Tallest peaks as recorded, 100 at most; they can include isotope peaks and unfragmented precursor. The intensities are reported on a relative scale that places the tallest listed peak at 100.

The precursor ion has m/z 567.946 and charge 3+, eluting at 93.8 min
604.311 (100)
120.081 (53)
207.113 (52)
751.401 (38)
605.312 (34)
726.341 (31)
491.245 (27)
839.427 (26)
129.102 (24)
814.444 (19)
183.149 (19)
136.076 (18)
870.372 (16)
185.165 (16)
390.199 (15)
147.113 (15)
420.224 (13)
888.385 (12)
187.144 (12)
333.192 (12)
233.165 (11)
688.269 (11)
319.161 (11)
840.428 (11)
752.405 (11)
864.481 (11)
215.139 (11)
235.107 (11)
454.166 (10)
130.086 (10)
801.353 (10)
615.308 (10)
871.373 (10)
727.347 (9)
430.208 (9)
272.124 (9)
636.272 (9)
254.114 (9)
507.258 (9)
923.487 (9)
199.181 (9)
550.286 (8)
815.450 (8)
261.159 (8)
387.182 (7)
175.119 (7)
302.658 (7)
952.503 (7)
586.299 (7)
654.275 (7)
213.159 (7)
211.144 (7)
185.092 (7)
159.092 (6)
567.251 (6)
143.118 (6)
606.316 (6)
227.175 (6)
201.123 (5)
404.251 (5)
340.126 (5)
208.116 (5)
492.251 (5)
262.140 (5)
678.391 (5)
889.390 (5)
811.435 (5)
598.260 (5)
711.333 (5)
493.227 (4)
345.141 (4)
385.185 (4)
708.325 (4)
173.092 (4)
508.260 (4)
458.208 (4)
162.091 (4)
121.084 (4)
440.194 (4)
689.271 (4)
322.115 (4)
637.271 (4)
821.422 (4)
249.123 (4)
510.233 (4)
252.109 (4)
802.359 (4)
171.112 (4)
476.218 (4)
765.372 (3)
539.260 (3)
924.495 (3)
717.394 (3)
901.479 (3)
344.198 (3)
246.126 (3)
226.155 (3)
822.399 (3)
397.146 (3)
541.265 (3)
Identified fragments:
y1: 147.113
y2: 333.192
y3: 420.224
y4: 507.258
y5: 604.311
y5^2: 302.658
y6: 717.394
y7: 814.444
y8: 901.479
b2: 235.107
b6: 688.269
b7: 801.353
b8: 888.385
b9^2: 493.227
y1-H2O: 129.102
y1-NH3: 130.086
y5-H2O: 586.299
b8-H2O: 870.372
a2: 207.113
internal PSS-H2O: 254.114
internal PSS: 272.124
internal SDH-H2O: 322.115
internal SDH: 340.126
internal SDHN: 454.166
F immonium: 120.081
W immonium: 159.092
F immonium+i: 121.084
a2+i: 208.116
y4+i: 508.260
y5+i: 605.312
y5+2i: 606.316
b6+i: 689.271
b7+i: 802.359
y7+i: 815.450
b8-H2O+i: 871.373
b8+i: 889.390
First choice: SFSDHNLSPIPSSWK (confidence 0.99)
PTMs: none
Theoretical neutral mass: 1700.8158 Da
Intensity explained: 50%
Bond coverage: 10 of 14
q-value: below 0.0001
Species: Glycine max
Residues the ladder does not order: S1-F2, S3-N6
Probably co-isolated: KPAEDGQLIFLTAGDK, charge 3, m/z 568.31; its peaks: b2 226.155, y2 262.140, y3 319.161, y4 390.199, y5 491.245, b5 541.265, b7 726.341, y7 751.401, b8 839.427, y8 864.481

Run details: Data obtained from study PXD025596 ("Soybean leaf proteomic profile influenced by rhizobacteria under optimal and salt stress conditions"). Organism: Glycine max. Sample details: material: leaf; setting: growth chamber, vermiculite; time: 28 days after planting. The protein sample was treated with trypsin for digestion. Analysis was carried out on Q Exactive HF.